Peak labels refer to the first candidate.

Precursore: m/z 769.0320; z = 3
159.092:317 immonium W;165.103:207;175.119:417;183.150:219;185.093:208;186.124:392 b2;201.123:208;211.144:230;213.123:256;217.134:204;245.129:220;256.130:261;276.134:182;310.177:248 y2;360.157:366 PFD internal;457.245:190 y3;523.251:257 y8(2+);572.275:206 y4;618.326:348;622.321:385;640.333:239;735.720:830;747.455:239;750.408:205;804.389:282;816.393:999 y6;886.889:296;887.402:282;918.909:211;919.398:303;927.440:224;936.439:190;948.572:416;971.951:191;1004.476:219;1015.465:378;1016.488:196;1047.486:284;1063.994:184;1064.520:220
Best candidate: GKWDKPFEASNTQPFDFYK
Probability correct: 0.90
Share of listed intensity explained: 25%
Order not shown by the fragments: G1-K2, W3-N11, T12-Q13, P14-F15, Y18-K19

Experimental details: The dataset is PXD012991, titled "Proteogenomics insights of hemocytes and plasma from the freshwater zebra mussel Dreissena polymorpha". The sample material stems from Dreissena polymorpha. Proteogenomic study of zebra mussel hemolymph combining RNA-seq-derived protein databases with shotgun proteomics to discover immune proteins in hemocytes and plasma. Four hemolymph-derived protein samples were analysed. Digestion protease: trypsin. Acquired on Q Exactive.